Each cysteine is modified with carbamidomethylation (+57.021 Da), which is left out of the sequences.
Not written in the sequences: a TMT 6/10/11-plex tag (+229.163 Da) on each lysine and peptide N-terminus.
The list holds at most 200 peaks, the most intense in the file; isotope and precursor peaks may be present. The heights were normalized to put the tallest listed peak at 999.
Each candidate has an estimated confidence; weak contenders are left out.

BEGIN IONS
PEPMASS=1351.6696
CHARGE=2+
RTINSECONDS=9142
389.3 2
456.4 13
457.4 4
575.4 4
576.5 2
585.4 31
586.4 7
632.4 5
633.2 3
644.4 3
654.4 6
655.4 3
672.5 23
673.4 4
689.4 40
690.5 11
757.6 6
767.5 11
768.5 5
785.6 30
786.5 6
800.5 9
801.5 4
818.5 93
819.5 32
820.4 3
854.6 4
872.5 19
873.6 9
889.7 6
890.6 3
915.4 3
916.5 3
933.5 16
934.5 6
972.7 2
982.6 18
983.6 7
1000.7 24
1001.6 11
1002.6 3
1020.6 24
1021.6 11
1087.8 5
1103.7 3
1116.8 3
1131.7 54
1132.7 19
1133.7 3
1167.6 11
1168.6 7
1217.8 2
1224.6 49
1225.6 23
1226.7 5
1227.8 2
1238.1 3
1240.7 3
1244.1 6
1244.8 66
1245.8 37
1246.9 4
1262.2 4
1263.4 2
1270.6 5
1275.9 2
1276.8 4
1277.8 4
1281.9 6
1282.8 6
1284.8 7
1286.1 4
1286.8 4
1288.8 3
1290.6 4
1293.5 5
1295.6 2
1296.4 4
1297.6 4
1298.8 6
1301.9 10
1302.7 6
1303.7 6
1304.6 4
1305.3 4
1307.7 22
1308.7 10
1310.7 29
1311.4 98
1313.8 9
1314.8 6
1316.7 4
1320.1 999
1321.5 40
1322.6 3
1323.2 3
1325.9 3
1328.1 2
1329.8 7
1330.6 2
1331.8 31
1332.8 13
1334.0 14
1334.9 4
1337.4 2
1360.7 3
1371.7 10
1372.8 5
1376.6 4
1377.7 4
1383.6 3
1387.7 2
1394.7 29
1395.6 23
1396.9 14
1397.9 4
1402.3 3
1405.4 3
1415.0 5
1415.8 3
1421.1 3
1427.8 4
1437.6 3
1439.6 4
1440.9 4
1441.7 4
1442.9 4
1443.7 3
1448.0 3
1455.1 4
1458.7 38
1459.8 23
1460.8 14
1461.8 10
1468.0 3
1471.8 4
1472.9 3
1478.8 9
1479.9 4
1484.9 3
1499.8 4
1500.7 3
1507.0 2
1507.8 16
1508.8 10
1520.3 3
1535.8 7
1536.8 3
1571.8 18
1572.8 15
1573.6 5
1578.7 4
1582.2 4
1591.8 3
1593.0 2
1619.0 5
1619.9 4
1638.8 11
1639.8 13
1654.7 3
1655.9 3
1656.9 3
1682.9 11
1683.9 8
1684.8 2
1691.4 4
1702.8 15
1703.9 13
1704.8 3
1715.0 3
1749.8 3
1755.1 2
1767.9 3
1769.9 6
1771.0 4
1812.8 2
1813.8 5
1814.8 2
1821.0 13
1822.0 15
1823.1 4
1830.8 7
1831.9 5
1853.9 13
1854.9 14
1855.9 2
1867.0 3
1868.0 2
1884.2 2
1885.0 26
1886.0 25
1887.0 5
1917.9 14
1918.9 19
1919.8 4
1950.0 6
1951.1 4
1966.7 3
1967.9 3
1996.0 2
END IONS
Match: LIESLSQMLSM(+15.99)GFSDEGGWLTR
Confidence: 0.99
Other contenders: nothing close
Mass error: -1.8 ppm
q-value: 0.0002
Assignments: b3 at 585.4; b3 isotope at 586.4; b4 at 672.5; b4 isotope at 673.4; y6 at 689.4; y6 isotope at 690.5; b5 at 785.6; b5 isotope at 786.5; y7 at 818.5; y7 isotope at 819.5; b7 at 1000.7; b7 isotope at 1001.6; y9 at 1020.6; y9 isotope at 1021.6; b8 at 1131.7; b8 isotope at 1132.7; y11 at 1224.6; y11 isotope at 1225.6; b9 at 1244.8; b9 isotope at 1245.8; b10 at 1331.8; b10 isotope at 1332.8; y13 at 1458.7; y13 isotope at 1459.8; b15 at 1885.0; b15 isotope at 1886.0

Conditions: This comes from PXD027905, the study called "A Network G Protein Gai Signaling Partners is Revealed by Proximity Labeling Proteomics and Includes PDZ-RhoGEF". Origin (species): Homo sapiens. The digest was prepared with trypsin. Spectra were recorded on Orbitrap Fusion using CID fragmentation. Fragment tolerance: 0.5 m/z.